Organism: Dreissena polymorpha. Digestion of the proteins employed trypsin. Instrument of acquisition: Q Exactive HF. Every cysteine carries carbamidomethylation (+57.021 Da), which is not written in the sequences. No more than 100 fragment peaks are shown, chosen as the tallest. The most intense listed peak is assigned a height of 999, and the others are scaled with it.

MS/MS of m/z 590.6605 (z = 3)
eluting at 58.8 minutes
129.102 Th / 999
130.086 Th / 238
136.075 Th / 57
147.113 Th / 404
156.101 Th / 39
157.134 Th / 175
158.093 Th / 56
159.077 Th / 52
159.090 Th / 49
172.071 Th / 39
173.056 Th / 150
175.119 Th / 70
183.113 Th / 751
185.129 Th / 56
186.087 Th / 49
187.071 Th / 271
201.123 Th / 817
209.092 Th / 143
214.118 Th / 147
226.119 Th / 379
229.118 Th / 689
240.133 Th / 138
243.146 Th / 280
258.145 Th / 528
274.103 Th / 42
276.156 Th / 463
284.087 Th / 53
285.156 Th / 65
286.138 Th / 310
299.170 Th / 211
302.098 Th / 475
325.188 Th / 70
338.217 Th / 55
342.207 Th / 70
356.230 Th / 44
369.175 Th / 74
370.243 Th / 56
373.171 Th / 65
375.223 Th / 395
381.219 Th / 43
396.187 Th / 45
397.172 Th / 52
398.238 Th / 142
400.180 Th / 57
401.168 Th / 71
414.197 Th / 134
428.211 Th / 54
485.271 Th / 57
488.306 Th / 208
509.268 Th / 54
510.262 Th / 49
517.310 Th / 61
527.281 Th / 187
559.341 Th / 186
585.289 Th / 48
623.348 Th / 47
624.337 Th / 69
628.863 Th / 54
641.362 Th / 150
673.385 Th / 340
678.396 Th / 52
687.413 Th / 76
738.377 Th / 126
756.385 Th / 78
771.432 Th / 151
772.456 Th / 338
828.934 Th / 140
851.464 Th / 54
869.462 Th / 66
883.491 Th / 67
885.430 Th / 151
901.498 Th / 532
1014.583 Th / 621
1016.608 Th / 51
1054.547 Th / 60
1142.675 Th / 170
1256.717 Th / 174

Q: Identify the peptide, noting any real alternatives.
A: LDGEVNKLEVNALVEK
Assignment confidence: 0.99

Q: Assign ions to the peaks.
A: 147.113 = y1+, 276.156 = y2+, 375.223 = y3+, 488.306 = y4+, 559.341 = y5+, 673.385 = y6+, 772.456 = y7+, 901.498 = y8+, 1014.583 = y9+, 1142.675 = y10+, 1256.717 = y11+, 628.863 = y11++, 678.396 = y12++, 771.432 = y14++, 828.934 = y15++, 229.118 = b2+, 286.138 = b3+, 756.385 = b7+, 869.462 = b8+, 129.102 = y1-H2O+, 130.086 = y1-NH3+, 883.491 = y8-H2O+, 397.172 = b4-H2O+, 738.377 = b7-H2O+, 851.464 = b8-H2O+, 201.123 = a2+, 258.145 = a3+, 157.134 = internal-AL-CO, 158.093 = internal-NA-CO, 159.077 = internal-GE-CO, 173.056 = internal-DG, 185.129 = internal-AL, 186.087 = internal-NA, 187.071 = internal-GE, 214.118 = internal-VN, 243.146 = internal-NK, 284.087 = internal-DGE-H2O, 285.156 = internal-VNA, 299.170 = internal-NAL, 302.098 = internal-DGE, 356.230 = internal-NKL, 398.238 = internal-VNAL, 400.180 = internal-GEVN, 401.168 = internal-DGEV, 414.197 = internal-EVNA, 485.271 = internal-NKLE

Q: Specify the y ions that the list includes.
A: y1, y2, y3, y4, y5, y6, y7, y8, y9, y10, y11, y12, y14 and y15.